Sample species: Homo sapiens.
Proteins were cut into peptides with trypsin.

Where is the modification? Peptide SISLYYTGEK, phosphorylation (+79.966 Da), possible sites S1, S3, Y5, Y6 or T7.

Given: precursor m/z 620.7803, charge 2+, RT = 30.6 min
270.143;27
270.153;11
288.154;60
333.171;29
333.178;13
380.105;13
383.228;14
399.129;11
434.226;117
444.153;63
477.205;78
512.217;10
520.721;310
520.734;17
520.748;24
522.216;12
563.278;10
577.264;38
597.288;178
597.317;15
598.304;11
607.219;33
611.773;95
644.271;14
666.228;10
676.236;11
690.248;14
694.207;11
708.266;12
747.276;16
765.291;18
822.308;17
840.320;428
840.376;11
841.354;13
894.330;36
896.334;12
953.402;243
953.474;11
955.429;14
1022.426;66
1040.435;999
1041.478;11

Y5 bears the modification, and the peptide is SISLY[Phospho]YTGEK. y5 at 597.288 and b5 at 644.271 will fit Y5 but will not fit Y6. It is Y5, and not S3, that fits y7(2+) at 477.205, y6 at 840.320 and y7 at 953.402. Fits Y5, not T7: y4 at 434.226, y5 at 597.288 and b5 at 644.271.

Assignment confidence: 0.99
Peaks accounted for:
1040.435: y8
840.320: y6
520.721: y8(2+)
953.402: y7
597.288: y5
434.226: y4
611.773: parent-18(2+)
477.205: y7(2+)
1022.426: y8-18
444.153: internal-SLY[Phospho]
288.154: b3
577.264: y9(2+)
607.219: internal-SLY[Phospho]Y
270.143: b3-18
822.308: y6-18
644.271: b5
383.228: b4-18
333.178: y3